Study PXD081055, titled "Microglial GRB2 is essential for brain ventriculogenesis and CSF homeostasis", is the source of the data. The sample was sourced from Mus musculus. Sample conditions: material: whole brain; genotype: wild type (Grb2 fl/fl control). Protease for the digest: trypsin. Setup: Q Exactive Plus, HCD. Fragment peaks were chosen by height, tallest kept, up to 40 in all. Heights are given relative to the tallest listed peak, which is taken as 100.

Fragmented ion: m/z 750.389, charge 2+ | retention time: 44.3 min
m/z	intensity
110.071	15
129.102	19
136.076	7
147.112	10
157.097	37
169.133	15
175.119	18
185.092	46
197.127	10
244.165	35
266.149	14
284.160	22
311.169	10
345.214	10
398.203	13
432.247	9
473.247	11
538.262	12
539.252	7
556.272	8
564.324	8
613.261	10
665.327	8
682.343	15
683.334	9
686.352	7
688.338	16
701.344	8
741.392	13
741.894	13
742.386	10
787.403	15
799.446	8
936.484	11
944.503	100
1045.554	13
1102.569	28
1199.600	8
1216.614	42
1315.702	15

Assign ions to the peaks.
147.112 is y_1 +K, 244.165 is y_2 +P, 345.214 is y_3 +T, 432.247 is y_4 +S, 944.503 is y_9, 1045.554 is y_10 +T, 1102.569 is y_11 +G, 1216.614 is y_12 +N, 185.092 is b_2 +SP, 284.160 is b_3 +V, 398.203 is b_4 +N, 556.272 is b_6 +GT, 129.102 is y_1-H2O, 266.149 is b_3-H2O, 538.262 is b_6-H2O, 157.097 is a_2, 169.133 is int(PV-CO), 197.127 is int(PV), 311.169 is int(PVN)

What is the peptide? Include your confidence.
SPVNGTPSSQLSTPK
Assignment confidence: 99%
Alternative assignments: none